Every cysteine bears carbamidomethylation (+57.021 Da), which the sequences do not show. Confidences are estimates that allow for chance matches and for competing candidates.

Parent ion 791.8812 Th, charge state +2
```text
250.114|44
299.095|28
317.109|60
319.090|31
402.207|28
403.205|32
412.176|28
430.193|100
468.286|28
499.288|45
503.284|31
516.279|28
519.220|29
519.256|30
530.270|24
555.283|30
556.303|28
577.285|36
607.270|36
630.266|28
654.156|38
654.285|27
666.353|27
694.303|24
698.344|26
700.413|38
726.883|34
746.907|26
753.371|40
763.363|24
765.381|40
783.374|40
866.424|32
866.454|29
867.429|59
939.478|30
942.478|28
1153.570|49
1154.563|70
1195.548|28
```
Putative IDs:
* DSNIVDVSSYNELK 90%
Chemical formula: C67H107N17O27
Calculated monoisotopic mass: 1581.7522 Da
Share of listed intensity explained: 33%
From protein: proline--tRNA ligase (LOC104236076, A0A1U7XF00)
Position in protein: 469-482
Precursor neutral mass: 1581.748 Da
Order not shown by the fragments: D1-N3, V5-D6, V7-S8, N11-K14
Labelled peaks: 503.284 is y4, 666.353 is y5 +Y, 753.371 is y6 +S, 939.478 is y8 +VS, 1153.570 is y10 +VD, 577.285 is y10++, 317.109 is b3 +DSN, 430.193 is b4 +I, 299.095 is b3-H2O, 412.176 is b4-H2O, 783.374 is prec-NH3++

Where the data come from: Source species: Nicotiana benthamiana. Conditions of this sample: material: leaf; treatment: TurboID-EYFP-p14 (bait); extract: streptavidin enrichment of biotinylated proteins; dose: 200 µM biotin; time: 40 h post-infiltration plus 6 h biotin; method: timsTOF Pro 2, DDA. The sample was digested using trypsin.